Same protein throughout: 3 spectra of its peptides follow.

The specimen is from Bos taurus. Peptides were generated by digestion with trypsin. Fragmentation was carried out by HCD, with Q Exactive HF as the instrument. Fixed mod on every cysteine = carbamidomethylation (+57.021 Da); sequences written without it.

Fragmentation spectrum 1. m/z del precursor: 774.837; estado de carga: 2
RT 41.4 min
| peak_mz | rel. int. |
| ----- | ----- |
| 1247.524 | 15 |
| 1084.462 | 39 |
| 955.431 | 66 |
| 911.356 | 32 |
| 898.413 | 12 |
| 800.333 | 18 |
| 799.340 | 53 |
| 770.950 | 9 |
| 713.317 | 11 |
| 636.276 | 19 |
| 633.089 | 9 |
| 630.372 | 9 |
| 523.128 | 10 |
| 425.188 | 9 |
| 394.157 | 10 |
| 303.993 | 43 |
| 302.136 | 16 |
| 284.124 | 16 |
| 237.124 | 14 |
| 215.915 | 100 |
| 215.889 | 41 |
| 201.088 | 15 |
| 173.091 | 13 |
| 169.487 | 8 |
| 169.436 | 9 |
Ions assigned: y(5) at 636.276, y(6) +Y at 799.340, y(7) +V at 898.413, y(8) +G at 955.431, y(9) +E at 1084.462, y(10) +Y at 1247.524, b(2) +AE at 201.088, b(3) +T at 302.136, b(3)-18 at 284.124, a(2) at 173.091
Best match: AETYEGVYQ[Deamidated]CTAR
Confidence: probable
Other possibilities: -

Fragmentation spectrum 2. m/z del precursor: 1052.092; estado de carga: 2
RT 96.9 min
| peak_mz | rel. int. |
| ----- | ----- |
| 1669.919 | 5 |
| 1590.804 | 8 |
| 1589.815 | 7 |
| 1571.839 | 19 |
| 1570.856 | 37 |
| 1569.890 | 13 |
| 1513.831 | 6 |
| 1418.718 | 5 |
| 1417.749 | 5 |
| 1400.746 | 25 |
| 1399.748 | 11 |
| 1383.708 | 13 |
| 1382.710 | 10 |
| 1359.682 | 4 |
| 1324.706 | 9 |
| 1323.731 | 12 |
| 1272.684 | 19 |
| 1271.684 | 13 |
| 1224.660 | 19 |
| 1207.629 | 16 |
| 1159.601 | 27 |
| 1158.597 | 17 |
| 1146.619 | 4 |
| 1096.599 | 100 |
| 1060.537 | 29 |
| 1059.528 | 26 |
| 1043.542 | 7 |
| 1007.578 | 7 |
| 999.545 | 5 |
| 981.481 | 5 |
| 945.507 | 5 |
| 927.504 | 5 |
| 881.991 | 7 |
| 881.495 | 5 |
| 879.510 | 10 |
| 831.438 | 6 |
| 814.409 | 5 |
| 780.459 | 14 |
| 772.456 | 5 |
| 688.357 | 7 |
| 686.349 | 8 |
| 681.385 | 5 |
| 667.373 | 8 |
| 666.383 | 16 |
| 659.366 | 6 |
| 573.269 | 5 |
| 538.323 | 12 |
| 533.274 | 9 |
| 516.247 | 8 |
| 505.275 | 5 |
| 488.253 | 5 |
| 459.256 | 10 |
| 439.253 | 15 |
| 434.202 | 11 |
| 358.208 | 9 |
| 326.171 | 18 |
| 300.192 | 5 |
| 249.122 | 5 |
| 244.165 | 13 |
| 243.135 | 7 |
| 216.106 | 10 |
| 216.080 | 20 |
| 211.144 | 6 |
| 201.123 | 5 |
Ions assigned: y(2) +PK at 244.165, y(4) +QS at 459.256, y(6) +TQ at 688.357, y(9) +PTI at 999.545, y(10) +P at 1096.599, y(11) +Q at 1224.660, y(12) +V at 1323.731, y(16)^2 at 881.495, b(2) +LE at 243.135, b(4) +VP at 439.253, b(6) +LD at 667.373, b(7) +L at 780.459, b(8) +V at 879.510, b(9) +Q at 1007.578, y(11)-17 at 1207.629, internal EVP at 326.171, internal PLDLV at 538.323, internal PLDLVQ at 666.383, y(16)^2 iso1 at 881.991
Best match: LEVPLDLVQPPTITQQSPK
Confidence: secure
Other possibilities: -

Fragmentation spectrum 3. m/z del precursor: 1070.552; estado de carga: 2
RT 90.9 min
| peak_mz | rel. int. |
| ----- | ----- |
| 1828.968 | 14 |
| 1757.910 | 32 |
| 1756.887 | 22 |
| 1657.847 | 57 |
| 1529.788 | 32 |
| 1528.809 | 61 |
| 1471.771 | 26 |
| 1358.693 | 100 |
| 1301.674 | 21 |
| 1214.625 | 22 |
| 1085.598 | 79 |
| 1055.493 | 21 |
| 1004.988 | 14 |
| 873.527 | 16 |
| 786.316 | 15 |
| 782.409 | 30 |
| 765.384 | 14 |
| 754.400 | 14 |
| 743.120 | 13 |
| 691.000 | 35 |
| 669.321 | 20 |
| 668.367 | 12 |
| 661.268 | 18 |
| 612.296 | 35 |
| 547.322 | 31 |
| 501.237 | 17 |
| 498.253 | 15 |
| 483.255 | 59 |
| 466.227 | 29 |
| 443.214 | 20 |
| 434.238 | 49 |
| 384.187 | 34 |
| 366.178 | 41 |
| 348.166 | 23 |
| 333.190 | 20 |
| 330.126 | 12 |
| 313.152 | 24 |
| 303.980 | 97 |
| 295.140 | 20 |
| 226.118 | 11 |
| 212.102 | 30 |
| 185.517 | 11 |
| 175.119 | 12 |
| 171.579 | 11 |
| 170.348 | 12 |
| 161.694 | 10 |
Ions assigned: y(2) +WK at 333.190, y(3) +T at 434.238, y(4) +I at 547.322, y(7) +NLV at 873.527, y(9) +PD at 1085.598, y(10) +E at 1214.625, y(11) +S at 1301.674, y(12) +G at 1358.693, y(13) +L at 1471.771, y(14) +G at 1528.809, y(15) +E at 1657.847, y(16) +V at 1756.887, b(2) +NP at 212.102, b(3) +T at 313.152, b(4) +A at 384.187, b(5) +V at 483.255, b(6) +E at 612.296, b(7) +G at 669.321, b(8) +L at 782.409, b(11) +GSE at 1055.493, b(3)-18 at 295.140, b(4)-18 at 366.178, b(5)-17 at 466.227, b(8)-17 at 765.384, internal PTAVE at 498.253
Best match: NPTAVEGLGSEPDNLVITWK
Confidence: secure
Other possibilities: -

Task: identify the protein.
Neuronal cell adhesion molecule (NRCAM, A0A3Q1M3L7).

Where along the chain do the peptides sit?
LEVPLDLVQPPTITQQSPK (30-48), AETYEGVYQCTAR (108-120), NPTAVEGLGSEPDNLVITWK (733-752).

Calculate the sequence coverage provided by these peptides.
The protein has 1195 residues and they cover 52 of them (4%).